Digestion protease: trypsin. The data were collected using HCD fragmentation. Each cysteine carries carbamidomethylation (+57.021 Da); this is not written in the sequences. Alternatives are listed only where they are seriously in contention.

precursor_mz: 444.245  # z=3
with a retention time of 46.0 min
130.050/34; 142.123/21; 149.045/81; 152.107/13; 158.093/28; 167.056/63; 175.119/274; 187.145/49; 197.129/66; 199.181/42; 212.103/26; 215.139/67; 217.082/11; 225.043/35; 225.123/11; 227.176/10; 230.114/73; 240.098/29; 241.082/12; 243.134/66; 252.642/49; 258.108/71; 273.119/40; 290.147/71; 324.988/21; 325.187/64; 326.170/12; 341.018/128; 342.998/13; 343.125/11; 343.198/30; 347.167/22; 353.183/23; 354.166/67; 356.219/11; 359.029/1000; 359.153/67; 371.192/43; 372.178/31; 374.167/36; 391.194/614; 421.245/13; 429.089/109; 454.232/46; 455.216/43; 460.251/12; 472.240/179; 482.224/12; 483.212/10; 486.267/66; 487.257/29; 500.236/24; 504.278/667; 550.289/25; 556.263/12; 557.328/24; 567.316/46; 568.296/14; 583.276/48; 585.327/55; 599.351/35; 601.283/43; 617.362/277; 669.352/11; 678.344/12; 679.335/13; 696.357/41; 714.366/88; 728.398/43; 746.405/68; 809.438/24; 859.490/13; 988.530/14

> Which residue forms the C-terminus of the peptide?
Residue: arginine (R).

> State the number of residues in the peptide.
11 residues in total.

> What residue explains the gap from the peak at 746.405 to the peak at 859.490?
The gap is 113.085, which matches leucine or isoleucine (L/I), residue mass 113.084.

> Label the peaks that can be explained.
158.093 → y1-NH3
175.119 → y1
187.145 → a2
197.129 → b2-H2O
199.181 → internal-IL-CO
212.103 → internal-TQ-H2O
215.139 → b2
217.082 → internal-TD
225.123 → internal-EL-H2O
227.176 → internal-IL
230.114 → internal-TQ
240.098 → internal-QE-H2O
243.134 → internal-EL
252.642 → y4++
258.108 → internal-QE
273.119 → y2-NH3
290.147 → y2
325.187 → b3-H2O
326.170 → b3-NH3
343.198 → b3
353.183 → internal-QEL-H2O
354.166 → internal-ELE-H2O
356.219 → internal-LEI
359.153 → internal-TQE
371.192 → internal-QEL
372.178 → internal-ELE
374.167 → y3-NH3
391.194 → y3
421.245 → y7-H2O++
454.232 → b4-H2O
455.216 → b4-NH3
472.240 → b4
486.267 → y4-H2O
500.236 → internal-QELE
504.278 → y4
550.289 → y9-NH3++
557.328 → a5
567.316 → b5-H2O
568.296 → b5-NH3
585.327 → b5
599.351 → y5-H2O
617.362 → y5
696.357 → b6-H2O
714.366 → b6
728.398 → y6-H2O
746.405 → y6
809.438 → b7-H2O
859.490 → y7
988.530 → y8

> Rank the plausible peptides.
  LTQELEILTDR	very high, 99%

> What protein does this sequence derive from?
Guanylate cyclase soluble subunit beta-1 (GUCY1B1, Q02153), residues 365 to 375.

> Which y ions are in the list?
y1, y2, y3, y4, y5, y6, y7 and y8.

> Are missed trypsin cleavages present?
None.